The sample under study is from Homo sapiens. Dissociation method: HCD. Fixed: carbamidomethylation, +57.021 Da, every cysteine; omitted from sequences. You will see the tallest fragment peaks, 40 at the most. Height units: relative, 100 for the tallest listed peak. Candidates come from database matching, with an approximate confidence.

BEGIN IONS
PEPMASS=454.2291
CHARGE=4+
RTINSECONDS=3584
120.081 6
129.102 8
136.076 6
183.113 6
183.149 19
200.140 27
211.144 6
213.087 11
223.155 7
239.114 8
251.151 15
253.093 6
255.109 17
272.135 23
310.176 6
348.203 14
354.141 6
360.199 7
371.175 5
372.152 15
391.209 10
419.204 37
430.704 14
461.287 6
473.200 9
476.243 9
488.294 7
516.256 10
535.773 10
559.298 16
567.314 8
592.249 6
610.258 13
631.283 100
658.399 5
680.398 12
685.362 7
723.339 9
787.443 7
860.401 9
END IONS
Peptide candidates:
#1 DRFPDLPLHIHTHDT - 99%
Calculated mass: 1812.8907 Da | Precursor mass error: -1.9 ppm | Explained intensity: 74% | Species: Homo sapiens
Identified fragments: 631.283 b5+, 419.204 b3+, 272.135 b2+, 183.149 internal LP-CO, 255.109 b2-NH3+, 251.151 internal LH, 372.152 y3+, 348.203 internal PLH, 430.704 y7++, 610.258 y5+, 213.087 internal PD, 516.256 b4+, 391.209 a3+, 535.773 y9++, 723.339 y6+, 860.401 y7+, 473.200 y4+, 239.114 internal HT, 223.155 internal LH-CO, 211.144 internal LP, 354.141 y3-H2O+, 592.249 y5-H2O+, 253.093 internal HD, 120.081 imm F, 461.287 internal LPLH